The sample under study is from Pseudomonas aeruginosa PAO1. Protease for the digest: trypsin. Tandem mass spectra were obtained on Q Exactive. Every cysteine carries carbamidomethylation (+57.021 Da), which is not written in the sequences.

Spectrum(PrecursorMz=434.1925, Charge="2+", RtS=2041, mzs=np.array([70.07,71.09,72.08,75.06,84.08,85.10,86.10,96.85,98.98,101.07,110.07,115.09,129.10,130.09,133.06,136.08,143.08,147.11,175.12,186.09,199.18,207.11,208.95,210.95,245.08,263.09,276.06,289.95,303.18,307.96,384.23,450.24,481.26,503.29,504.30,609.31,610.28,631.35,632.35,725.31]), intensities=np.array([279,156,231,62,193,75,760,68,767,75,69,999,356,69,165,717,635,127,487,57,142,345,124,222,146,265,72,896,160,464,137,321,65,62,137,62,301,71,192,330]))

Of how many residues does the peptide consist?
A total of 7 residues.

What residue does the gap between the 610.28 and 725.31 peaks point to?
Observed difference: 115.03. Matching residue: aspartate (D). Residue mass: 115.03.

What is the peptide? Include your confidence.
#1 AADCFQR: high, 99%

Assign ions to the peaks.
mz,ion
115.09,a2
143.08,b2
175.12,y1
725.31,y5
450.24,y3
610.28,y4
303.18,y2
101.07,imm. Q

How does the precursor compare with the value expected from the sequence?
The computed m/z is 434.1925; the error is therefore 0.0 ppm.

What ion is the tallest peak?
The ion observed at m/z 115.09 is a2. It represents the first 2 residues (AA), charge 1+, minus CO.

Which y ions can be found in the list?
y1, y2, y3, y4 and y5.